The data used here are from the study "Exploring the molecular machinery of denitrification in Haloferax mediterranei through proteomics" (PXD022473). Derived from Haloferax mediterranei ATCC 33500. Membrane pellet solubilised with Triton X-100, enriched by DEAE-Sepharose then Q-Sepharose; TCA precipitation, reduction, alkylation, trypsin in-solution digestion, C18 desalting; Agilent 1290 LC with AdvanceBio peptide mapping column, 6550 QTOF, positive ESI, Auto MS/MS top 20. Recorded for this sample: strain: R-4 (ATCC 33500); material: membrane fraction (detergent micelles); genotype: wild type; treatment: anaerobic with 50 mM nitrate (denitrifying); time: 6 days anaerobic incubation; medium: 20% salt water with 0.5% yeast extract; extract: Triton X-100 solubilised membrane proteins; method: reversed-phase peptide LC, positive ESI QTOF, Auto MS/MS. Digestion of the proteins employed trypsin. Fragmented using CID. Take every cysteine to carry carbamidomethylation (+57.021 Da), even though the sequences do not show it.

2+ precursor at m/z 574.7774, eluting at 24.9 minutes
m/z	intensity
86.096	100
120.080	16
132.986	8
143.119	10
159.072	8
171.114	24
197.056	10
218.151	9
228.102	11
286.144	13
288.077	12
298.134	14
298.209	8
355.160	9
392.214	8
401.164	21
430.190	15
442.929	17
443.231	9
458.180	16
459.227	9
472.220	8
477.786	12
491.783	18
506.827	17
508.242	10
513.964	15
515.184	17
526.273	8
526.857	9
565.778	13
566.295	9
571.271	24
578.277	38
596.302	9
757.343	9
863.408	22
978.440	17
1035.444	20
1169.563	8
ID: LGDDGLADSSAK
Conf.: almost certain, 99%
Modified residues: none
Intensity explained: 57%
Bonds covered: 8 of 11
Taxon: Haloferax mediterranei
Precursor neutral mass: 1147.540 Da
Marked peaks: 218.151 y2 | 392.214 y4 | 578.277 y6 | 863.408 y9 | 978.440 y10 | 1035.444 y11 | 171.114 b2 | 286.144 b3 | 401.164 b4 | 458.180 b5 | 571.271 b6 | 757.343 b8 | 143.119 a2 | 430.190 a5 | 565.778 precursor-H2O^2 | 86.096 imm L/I